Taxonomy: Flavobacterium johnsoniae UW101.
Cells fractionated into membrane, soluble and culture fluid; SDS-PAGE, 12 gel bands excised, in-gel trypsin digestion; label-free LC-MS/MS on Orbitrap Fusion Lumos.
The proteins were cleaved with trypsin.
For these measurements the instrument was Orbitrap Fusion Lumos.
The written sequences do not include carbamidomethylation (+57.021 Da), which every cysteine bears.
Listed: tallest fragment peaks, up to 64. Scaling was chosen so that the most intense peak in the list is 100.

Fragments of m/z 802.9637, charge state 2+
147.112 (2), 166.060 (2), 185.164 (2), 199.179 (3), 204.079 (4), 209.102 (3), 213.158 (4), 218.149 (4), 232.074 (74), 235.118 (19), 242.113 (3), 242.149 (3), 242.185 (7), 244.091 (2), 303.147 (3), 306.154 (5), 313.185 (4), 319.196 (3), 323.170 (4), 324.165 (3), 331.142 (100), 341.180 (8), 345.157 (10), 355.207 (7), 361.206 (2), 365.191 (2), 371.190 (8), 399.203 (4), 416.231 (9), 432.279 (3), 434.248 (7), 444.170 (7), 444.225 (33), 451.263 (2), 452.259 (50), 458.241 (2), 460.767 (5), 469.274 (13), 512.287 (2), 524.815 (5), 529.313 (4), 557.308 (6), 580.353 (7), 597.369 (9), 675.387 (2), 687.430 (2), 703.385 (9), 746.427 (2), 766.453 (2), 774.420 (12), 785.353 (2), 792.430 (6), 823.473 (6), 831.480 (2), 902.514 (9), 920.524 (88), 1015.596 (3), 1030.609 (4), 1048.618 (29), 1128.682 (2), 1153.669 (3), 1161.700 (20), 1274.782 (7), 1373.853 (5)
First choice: (+43.01)-GMVIIKPGSVKPHAK (fairly confident, 90%)
Mods: carbamylation on the N-terminus
Error: -6.5 ppm
Bonds covered: 12 of 14
Protein match: Elongation factor Tu (tuf, A5FIJ9)
Position in protein: 291-305
Neutral mass: 1603.913 Da
Residues whose order the peaks leave open: G1-M2, S9-V10
What each peak is: y1 = 147.11, internal-VI-CO = 185.16, a2 = 204.08, internal-HA = 209.10, internal-VI = 213.16, y2 = 218.15, b2 = 232.07, internal-PH = 235.12, internal-PGS = 242.11, internal-IK = 242.19, a3 = 303.15, internal-PHA = 306.15, b3 = 331.14, internal-PGSV = 341.18, y3 = 355.21, a4 = 416.23, y4-H2O = 434.25, b4 = 444.23, y4 = 452.26, y9++ = 460.77, internal-PGSVK = 469.27, y10++ = 524.82, a5 = 529.31, b5 = 557.31, y5 = 580.35, y13++ = 687.43, y7 = 766.45, y8 = 823.47, y9-H2O = 902.51, y9 = 920.52, y10-H2O = 1030.61, y10 = 1048.62, b11 = 1153.67, y11 = 1161.70, y12 = 1274.78, y13 = 1373.85